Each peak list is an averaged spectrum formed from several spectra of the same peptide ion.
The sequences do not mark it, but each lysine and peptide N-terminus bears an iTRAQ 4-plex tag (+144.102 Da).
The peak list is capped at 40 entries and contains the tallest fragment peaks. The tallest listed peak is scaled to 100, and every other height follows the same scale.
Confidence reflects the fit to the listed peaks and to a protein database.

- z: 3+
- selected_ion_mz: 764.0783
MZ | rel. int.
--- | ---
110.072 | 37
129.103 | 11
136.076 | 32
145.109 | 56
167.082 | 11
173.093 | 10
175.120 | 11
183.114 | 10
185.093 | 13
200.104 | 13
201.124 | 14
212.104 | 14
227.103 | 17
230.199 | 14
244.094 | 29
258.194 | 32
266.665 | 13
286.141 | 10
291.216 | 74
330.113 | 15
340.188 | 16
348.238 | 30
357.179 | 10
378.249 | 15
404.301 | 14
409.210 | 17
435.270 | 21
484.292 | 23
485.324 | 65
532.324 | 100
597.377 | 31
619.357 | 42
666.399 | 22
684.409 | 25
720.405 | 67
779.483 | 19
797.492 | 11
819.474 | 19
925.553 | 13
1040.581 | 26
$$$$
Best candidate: IPEISIQDMTAQVTSPSGK 99%
Modifications: only the fixed ones
Molecular formula: C93[13C]6H168N24[15N]2O33S
Calculated mass: 2289.2130 Da
Intensity explained: 77%
Order not fixed by the main ion series: P2-E3, M9-Q12
Annotation: y4 532.324, y1 291.216, y6 720.405, tag ion 145.109, y5 619.357, b1 258.194, b4 597.377, y2 348.238, int. QD 244.094, b8 1040.581, b5 684.409, b3 484.292, b5-H2O 666.399, y3 435.270, b6-H2O 779.483, y7 819.474, int. PE 227.103, int. PEI 340.188, int. IS 201.124, a1 230.199, b7 925.553, y4++ 266.665, int. AQ 200.104, int. SP 185.093, int. SP-H2O 167.082, b6 797.492, int. TA 173.093, int. IQD 357.179, int. IS-H2O 183.114, int. TSP 286.141

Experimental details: The sample analysed here came from Plasmodium falciparum. Fragmentation used: HCD.